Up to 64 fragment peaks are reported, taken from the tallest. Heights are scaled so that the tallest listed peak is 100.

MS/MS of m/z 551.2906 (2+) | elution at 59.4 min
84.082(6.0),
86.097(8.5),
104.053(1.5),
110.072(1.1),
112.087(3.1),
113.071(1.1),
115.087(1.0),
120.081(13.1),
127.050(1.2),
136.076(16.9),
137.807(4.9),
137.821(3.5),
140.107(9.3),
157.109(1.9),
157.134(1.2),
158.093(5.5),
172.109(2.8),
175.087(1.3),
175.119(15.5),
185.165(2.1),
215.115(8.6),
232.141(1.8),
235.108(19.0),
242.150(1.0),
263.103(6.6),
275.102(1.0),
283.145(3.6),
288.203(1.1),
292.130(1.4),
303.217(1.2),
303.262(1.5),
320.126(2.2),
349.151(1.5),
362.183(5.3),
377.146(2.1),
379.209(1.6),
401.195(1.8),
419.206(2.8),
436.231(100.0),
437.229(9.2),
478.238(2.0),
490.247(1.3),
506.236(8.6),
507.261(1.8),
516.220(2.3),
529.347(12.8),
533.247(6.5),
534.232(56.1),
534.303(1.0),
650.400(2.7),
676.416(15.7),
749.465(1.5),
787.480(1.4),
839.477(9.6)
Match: DFYFGK(+56.03)LR
Estimated probability: 90%
Other possibilities: -
Mass error: +1.1 ppm
Matched intensity: 32%
Fragment ions: Imm-L/I = 86.097; Imm-R-NH3 = 112.087; Imm-F = 120.081; Imm-Y = 136.076; y1-H2O = 157.109; y1-NH3 = 158.093; y1 = 175.119; a2 = 235.108; b2 = 263.103; y2 = 288.203; y4 = 529.347; y5 = 676.416; y6 = 839.477

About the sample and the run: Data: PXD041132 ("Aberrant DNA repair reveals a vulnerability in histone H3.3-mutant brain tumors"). Sample species: Homo sapiens. Sample conditions: strain: U2OS; material: cells (histone gel bands from total extract). Proteins were cut into peptides with trypsin. Spectra were recorded on Q Exactive HF using HCD fragmentation.